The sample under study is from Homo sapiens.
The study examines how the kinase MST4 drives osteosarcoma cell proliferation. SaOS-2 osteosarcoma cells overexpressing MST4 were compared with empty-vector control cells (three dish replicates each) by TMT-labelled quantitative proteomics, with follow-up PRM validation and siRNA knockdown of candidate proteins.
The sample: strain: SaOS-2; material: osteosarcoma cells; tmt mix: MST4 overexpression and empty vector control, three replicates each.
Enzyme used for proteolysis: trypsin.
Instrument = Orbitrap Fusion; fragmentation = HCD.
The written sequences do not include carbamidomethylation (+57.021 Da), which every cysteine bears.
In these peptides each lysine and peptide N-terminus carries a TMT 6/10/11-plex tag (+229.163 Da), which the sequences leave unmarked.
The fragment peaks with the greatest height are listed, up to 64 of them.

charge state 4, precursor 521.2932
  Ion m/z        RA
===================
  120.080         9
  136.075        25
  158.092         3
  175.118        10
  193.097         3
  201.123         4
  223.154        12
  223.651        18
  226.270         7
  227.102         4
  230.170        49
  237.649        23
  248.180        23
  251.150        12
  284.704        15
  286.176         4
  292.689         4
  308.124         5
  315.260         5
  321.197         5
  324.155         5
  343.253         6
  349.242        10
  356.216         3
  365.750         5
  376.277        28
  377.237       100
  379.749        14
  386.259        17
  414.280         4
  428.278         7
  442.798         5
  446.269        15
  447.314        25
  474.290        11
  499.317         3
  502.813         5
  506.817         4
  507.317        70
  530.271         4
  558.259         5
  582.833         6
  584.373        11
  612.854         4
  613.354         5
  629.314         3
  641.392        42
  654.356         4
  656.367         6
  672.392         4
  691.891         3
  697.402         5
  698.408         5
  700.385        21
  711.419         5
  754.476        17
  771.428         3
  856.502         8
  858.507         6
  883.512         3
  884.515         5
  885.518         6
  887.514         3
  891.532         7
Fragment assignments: 376.277 y(1) +K | 447.314 y(2) +A | 584.373 y(3) +H | 292.689 y(3)++ | 641.392 y(4) +G | 321.197 y(4)++ | 754.476 y(5) +I | 891.532 y(6) +H | 446.269 y(6)++ | 502.813 y(7)++ +L | 612.854 y(9)++ +GY | 656.367 y(10)++ +S | 691.891 y(11)++ +A | 377.237 b(1) +F | 474.290 b(2) +P | 700.385 b(4) +PE | 771.428 b(5) +A | 349.242 a(1) | 672.392 a(4) | 223.154 internal-LH-CO | 227.102 internal-PE | 251.150 internal-LH | 308.124 internal-SGY | 324.155 internal-PPE | 120.080 immonium F | 136.075 immonium Y | 230.170 tag ion | 613.354 y(9)++ 13C
Best candidate: FPPEASGYLHIGHAK
Confidence in the match: 99%
Mods: only the fixed ones
Calculated monoisotopic mass: 2081.1464 Da
Species: Homo sapiens
Precursor neutral mass: 2081.144 Da